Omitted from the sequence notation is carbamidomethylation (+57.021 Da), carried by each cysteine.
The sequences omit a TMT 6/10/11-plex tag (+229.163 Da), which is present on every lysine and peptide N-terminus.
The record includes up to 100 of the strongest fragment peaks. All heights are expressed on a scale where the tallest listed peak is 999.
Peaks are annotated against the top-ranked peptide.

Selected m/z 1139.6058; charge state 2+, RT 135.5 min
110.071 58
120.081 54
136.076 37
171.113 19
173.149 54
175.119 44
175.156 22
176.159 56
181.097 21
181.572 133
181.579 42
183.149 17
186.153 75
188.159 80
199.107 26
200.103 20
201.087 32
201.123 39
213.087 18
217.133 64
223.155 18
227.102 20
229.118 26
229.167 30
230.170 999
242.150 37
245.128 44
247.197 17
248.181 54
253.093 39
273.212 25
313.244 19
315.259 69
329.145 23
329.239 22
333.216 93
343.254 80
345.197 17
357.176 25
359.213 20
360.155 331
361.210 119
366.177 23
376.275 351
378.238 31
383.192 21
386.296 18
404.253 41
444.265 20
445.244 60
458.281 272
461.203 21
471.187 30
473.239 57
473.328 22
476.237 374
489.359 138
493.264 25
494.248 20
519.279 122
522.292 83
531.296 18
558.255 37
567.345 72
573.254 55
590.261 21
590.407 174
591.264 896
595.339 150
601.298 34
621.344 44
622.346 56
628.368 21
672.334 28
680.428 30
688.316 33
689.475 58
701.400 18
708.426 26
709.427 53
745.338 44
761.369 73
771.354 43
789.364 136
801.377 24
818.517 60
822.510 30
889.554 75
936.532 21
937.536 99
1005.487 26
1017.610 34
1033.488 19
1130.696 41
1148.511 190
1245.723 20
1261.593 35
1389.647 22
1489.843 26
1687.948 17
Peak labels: 376.275 y1, 489.359 y2, 590.407 y3, 689.475 y4, 818.517 y5, 889.554 y6, 1017.610 y7, 1130.696 y8, 1245.723 y9, 1489.843 y11, 1687.948 y13, 361.210 b1, 476.237 b2, 591.264 b3, 688.316 b4, 789.364 b5, 1033.488 b7, 1148.511 b8, 1261.593 b9, 1389.647 b10, 573.254 b3-H2O, 771.354 b5-H2O, 333.216 a1, 761.369 a5, 1005.487 a7, 171.113 internal-PT-CO, 181.097 internal-PT-H2O, 199.107 internal-PT, 200.103 internal-QA, 201.087 internal-AE, 201.123 internal-VT, 213.087 internal-DP, 217.133 internal-PF-CO, 229.118 internal-DI, 242.150 internal-IQ, 245.128 internal-PF, 329.145 internal-QAE, 357.176 internal-DIQ, 360.155 internal-PFD, 461.203 internal-TPFD, 473.239 internal-PFDI, 558.255 internal-PTPFD, 601.298 internal-PFDIQ, 672.334 internal-PFDIQA, 120.081 immonium F, 230.170 whole tag
Suggested sequence: MDDPTPFDIQAEVTLK
Reliability: 0.99
Mods: only the fixed ones; Molecular formula: C96[13C]8H166N20[15N]2O32S; Theoretical neutral mass: 2277.1968 Da; Precursor mass error: +0.1 ppm; Explained intensity: 66%; Bond coverage: 14 of 15; From protein: Carbonyl reductase [NADPH] 3 (Cbr3, Q8K354); Protein positions: 97-112; Neutral mass: 2277.197 Da; Order not shown by the fragments: P6-F7

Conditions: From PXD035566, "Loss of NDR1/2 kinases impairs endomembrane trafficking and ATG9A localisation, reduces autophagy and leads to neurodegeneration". The biological material was derived from Mus musculus. Sample details: strain: C57BL/6J background; material: hippocampus; time: postnatal day 20; extract: total proteome (phospho-enrichment flow-through), high-pH reversed-phase fraction; tmt mix: 5 control and 5 Ndr1/2 double knockout hippocampi; fraction: high-pH fraction 4. Digestion enzyme: trypsin. The peptide ions were fragmented by HCD; the mass spectrometer was Orbitrap Eclipse.